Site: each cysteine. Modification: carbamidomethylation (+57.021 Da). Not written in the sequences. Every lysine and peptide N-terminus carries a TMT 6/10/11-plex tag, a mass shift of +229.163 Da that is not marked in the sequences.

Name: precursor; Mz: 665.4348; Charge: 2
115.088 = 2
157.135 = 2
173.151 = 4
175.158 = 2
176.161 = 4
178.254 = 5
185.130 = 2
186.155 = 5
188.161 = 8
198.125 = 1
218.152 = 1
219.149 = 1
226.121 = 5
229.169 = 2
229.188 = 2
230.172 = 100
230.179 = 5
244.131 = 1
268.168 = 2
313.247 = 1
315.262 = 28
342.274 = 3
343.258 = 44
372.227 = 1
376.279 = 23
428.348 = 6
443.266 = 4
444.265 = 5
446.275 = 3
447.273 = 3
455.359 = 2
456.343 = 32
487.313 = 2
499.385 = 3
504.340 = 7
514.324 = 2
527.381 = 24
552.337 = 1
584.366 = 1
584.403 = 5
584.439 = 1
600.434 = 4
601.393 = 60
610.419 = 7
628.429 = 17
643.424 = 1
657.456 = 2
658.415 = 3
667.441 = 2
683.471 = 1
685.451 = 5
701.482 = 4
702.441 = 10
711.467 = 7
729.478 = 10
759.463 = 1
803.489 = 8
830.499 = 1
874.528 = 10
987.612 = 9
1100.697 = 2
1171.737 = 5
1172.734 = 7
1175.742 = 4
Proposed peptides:
  LLATTPQK	0.99
Chemical formula: C55[13C]8H110N12[15N]2O16; Precursor error: +8.8 ppm; Cleavages seen: 7 of 7; Protein match: DEAD/DEAH box helicase domain protein (Dhaf_3073, B8G035); Position in protein: 539-546; Organism: Desulfitobacterium hafniense; Neutral mass: 1328.855 Da; Residues whose order the peaks leave open: none
Peak labels:
115.088 = 2 [?]
157.135 = 2 [LA-CO internal]
173.151 = 4 [?]
175.158 = 2 [?]
176.161 = 4 [?]
178.254 = 5 [?]
185.130 = 2 [LA internal]
186.155 = 5 [?]
188.161 = 8 [?]
198.125 = 1 [PQ-CO internal]
218.152 = 1 [?]
219.149 = 1 [?]
226.121 = 5 [PQ internal]
229.169 = 2 [?]
229.188 = 2 [?]
230.172 = 100 [intact tag]
230.179 = 5 [?]
244.131 = 1 [?]
268.168 = 2 [?]
313.247 = 1 [?]
315.262 = 28 [a(1)]
342.274 = 3 [?]
343.258 = 44 [b(1)]
372.227 = 1 [?]
376.279 = 23 [y(1)]
428.348 = 6 [a(2)]
443.266 = 4 [?]
444.265 = 5 [?]
446.275 = 3 [?]
447.273 = 3 [?]
455.359 = 2 [?]
456.343 = 32 [b(2)]
487.313 = 2 [y(2)-NH3]
499.385 = 3 [a(3)]
504.340 = 7 [y(2)]
514.324 = 2 [?]
527.381 = 24 [b(3)]
552.337 = 1 [?]
584.366 = 1 [y(3)-NH3]
584.403 = 5 [?]
584.439 = 1 [?]
600.434 = 4 [a(4)]
601.393 = 60 [y(3)]
610.419 = 7 [b(4)-H2O]
628.429 = 17 [b(4)]
643.424 = 1 [?]
657.456 = 2 [?]
658.415 = 3 [?]
667.441 = 2 [?]
683.471 = 1 [?]
685.451 = 5 [?]
701.482 = 4 [a(5)]
702.441 = 10 [y(4)]
711.467 = 7 [b(5)-H2O]
729.478 = 10 [b(5)]
759.463 = 1 [?]
803.489 = 8 [y(5)]
830.499 = 1 [?]
874.528 = 10 [y(6)]
987.612 = 9 [y(7)]
1100.697 = 2 [?]
1171.737 = 5 [?]
1172.734 = 7 [?]
1175.742 = 4 [?]

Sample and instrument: Organism of origin: Desulfitobacterium hafniense DCB-2. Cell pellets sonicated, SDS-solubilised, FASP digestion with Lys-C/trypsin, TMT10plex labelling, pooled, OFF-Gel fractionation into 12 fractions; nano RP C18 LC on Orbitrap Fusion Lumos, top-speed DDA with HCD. Sample details: strain: DCB-2; material: cells; extract: OFF-Gel peptide fraction; fraction: 12. Peptides were generated by digestion with trypsin. MS instrument: Orbitrap Fusion Lumos | fragmentation: HCD.